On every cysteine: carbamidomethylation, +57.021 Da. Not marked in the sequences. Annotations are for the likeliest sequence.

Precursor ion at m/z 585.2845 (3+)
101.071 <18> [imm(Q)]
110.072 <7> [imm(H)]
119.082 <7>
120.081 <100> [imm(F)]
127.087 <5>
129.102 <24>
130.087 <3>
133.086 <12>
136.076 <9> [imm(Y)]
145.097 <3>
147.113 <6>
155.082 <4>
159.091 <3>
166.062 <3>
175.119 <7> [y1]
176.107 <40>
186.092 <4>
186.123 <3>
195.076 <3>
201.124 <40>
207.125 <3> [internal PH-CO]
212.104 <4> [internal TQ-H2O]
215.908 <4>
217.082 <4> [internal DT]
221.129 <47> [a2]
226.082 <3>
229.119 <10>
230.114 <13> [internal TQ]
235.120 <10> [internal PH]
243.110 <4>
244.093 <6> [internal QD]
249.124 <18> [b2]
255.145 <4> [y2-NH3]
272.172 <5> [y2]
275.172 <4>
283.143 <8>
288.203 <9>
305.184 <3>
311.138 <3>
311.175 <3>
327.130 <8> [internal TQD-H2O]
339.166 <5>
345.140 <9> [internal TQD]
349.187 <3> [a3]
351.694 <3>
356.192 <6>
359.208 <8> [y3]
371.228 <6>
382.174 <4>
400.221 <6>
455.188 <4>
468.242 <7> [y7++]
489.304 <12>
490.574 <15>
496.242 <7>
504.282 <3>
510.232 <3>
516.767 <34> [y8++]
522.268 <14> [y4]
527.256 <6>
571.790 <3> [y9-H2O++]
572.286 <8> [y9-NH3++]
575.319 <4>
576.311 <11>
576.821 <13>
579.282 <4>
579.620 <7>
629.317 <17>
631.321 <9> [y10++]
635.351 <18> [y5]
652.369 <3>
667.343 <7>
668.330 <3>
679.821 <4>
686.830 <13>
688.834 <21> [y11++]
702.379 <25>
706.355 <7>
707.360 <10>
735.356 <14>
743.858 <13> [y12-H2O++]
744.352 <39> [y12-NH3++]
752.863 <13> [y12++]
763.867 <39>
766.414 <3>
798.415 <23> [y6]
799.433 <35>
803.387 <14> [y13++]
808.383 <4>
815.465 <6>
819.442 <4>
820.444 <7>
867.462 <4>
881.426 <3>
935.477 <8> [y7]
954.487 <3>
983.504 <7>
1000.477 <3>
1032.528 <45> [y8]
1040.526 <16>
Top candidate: FTQDTQPHYIYSPR as its M+1 isotope (confidence 90%)
Mods: none
Chemical formula: C80H113N21O24
Probable second peptide in the scan: KGYIMASELR (2+), giving 186.123: b2, 288.203: y2, 504.282: y4, 575.319: y5, 706.355: y6, 819.442: y7

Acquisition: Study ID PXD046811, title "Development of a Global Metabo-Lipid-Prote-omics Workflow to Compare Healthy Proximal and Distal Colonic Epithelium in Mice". Taxonomy: Mus musculus. Cleaved with trypsin. Instrument = Q Exactive HF-X; fragmentation = HCD.